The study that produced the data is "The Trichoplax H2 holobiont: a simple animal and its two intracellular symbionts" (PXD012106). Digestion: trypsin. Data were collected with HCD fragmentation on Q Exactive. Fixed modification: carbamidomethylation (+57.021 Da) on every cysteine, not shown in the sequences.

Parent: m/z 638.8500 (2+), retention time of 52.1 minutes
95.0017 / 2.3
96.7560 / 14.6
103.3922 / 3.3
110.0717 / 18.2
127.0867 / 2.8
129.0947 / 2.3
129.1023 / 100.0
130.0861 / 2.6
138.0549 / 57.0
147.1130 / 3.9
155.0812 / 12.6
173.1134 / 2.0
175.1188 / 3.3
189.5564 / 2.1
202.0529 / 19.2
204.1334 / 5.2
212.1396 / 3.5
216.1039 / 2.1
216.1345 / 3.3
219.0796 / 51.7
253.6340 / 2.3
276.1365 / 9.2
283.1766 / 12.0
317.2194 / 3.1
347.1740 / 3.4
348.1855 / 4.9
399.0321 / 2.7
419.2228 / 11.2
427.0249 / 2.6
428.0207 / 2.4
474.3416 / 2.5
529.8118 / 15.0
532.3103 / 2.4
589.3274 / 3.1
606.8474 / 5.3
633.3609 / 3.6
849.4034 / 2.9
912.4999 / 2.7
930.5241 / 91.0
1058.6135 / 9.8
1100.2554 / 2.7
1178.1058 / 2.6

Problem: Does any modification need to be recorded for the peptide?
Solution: Yes, modified as follows: oxidation on M2.

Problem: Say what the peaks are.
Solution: {"y1": 147.11, "y4": 348.19, "y5": 419.22, "y6": 532.31, "y7": 633.36, "y10": 930.52, "y11": 1058.61, "y11^2+": 529.81, "b2": 219.08, "b3": 347.17, "y1-H2O": 129.10, "y1-NH3": 130.09, "y2-H2O": 216.13, "b2-CH4SO": 155.08, "b3-CH4SO": 283.18, "b9-NH3": 912.50, "parent-CH4SO^2+": 606.85, "M[Oxidation]K internal": 276.14}

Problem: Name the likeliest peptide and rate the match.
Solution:
#1 AM[Oxidation]KPTVTIAGGSK: 99%

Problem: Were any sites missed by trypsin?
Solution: No missed sites.